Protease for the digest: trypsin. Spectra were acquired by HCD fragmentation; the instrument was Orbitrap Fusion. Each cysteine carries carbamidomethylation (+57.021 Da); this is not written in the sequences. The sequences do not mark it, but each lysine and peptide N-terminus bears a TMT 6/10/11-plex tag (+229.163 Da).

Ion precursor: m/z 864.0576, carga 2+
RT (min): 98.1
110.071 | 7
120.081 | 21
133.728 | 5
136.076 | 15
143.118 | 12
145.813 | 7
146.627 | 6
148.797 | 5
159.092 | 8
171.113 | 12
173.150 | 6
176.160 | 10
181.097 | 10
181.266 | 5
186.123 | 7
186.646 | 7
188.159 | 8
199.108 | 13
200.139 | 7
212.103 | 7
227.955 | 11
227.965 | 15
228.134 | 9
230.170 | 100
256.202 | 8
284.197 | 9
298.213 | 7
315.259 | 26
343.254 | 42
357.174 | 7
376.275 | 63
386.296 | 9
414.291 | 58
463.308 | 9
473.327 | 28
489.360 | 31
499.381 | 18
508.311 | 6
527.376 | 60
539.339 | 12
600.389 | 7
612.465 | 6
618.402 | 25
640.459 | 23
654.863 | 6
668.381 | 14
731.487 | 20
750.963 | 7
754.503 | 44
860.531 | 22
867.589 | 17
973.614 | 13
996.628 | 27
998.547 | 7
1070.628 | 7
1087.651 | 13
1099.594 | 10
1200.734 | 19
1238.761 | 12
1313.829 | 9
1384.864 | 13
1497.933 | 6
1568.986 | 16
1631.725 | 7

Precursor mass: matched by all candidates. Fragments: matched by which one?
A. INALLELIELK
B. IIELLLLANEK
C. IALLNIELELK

C; IALLNIELELK.

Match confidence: 0.99
Ions assigned: 230.170 [whole tag], 376.275 [y1], 527.376 [b3], 414.291 [b2], 754.503 [b5], 343.254 [b1], 489.360 [y2], 996.628 [b7], 315.259 [a1], 618.402 [y3], 640.459 [b4], 860.531 [y5], 731.487 [y4], 1200.734 [y8], 499.381 [a3], 867.589 [b6], 973.614 [y6], 1384.864 [y10], 1087.651 [y7], 1238.761 [b9], 1313.829 [y9], 228.134 [internal LN], 386.296 [a2], 200.139 [internal LN-CO], 298.213 [internal ALL], 600.389 [y3-H2O], 1070.628 [y7-NH3], 612.465 [a4]